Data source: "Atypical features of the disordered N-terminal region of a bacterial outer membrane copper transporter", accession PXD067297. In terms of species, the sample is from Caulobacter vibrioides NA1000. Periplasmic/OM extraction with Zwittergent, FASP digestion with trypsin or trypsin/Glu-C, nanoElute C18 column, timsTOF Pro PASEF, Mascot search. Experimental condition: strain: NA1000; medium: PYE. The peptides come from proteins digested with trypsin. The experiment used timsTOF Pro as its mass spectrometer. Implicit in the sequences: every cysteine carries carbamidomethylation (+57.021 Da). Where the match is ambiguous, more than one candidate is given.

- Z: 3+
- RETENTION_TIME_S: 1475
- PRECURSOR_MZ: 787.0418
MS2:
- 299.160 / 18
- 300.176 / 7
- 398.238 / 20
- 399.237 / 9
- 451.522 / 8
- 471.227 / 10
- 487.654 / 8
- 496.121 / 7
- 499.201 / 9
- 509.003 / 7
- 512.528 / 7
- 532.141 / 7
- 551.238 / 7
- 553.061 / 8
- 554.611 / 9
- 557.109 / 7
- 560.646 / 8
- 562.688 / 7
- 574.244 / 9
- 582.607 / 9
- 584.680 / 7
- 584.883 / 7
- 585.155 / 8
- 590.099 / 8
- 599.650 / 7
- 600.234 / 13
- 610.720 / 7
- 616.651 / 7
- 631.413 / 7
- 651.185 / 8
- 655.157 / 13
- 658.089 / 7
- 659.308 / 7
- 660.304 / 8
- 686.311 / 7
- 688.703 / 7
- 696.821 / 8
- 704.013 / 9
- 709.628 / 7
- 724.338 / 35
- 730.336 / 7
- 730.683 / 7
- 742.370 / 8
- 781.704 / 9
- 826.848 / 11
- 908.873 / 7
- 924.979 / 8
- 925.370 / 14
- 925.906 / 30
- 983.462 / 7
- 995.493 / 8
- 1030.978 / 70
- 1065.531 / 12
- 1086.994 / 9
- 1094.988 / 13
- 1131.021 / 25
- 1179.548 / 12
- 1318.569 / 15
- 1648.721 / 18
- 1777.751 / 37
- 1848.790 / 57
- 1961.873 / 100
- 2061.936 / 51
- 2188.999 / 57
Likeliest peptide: VAQVIAEEEAPDKGNIADCSDK
Estimated confidence: fairly confident
Modified residues: only the fixed ones; Chemical formula: C97H159N27O39S; Bonds covered: 7 of 21; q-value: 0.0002; Observed mass: 2358.104 Da
Annotation:
660.304 y12 2+
1648.721 y15
1777.751 y16
1848.790 y17
1961.873 y18
1030.978 y19 2+
2188.999 y20
1094.988 y20 2+
730.336 y20 3+
398.238 b4